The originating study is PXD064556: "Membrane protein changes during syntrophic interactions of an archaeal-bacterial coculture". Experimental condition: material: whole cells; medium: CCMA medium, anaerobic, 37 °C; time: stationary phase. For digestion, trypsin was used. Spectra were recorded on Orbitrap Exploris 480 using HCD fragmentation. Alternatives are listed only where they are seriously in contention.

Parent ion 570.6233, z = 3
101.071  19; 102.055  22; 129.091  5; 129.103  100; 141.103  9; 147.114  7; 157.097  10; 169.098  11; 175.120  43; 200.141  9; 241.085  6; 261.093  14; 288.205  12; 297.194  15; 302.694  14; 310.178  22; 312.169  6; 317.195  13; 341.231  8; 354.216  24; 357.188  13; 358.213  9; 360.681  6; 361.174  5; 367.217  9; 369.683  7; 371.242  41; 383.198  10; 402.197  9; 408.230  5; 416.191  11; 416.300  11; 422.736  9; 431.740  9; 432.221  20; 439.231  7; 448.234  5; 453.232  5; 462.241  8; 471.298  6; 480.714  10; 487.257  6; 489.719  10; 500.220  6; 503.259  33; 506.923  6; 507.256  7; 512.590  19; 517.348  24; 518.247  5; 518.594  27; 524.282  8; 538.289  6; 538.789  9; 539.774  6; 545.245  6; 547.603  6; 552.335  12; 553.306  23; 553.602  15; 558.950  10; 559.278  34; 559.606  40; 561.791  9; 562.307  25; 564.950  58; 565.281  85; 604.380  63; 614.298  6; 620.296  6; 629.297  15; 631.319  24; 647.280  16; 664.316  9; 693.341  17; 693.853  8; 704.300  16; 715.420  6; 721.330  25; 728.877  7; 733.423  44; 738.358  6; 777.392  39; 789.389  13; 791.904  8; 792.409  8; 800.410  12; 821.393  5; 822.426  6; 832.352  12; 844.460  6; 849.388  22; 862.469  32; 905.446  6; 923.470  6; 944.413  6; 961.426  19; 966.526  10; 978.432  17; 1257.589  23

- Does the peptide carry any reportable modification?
  Negative.

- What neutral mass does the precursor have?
  The value is 1708.848 Da, the product of (m/z − 1.00728) and 3.

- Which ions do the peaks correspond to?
  immonium Q at 101.071, a2 at 129.103, b2 at 157.097, y1 at 175.120, int. PAK at 297.194, y3 at 317.195, y4 at 432.221, y5 at 503.259, y16+++ at 518.594, y11++ at 545.245, prec-NH3+++ at 564.950, prec-NH3+++ iso1 at 565.281, y6-NH3 at 614.298, y13-H2O++ at 620.296, y13++ at 629.297, y6 at 631.319, y14++ at 693.341, y16++ at 777.392, y8 at 789.389, y10-NH3 at 944.413, y10 at 961.426, y13 at 1257.589

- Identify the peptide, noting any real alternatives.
  GVPAKPAQGDGTQADAAR - 90%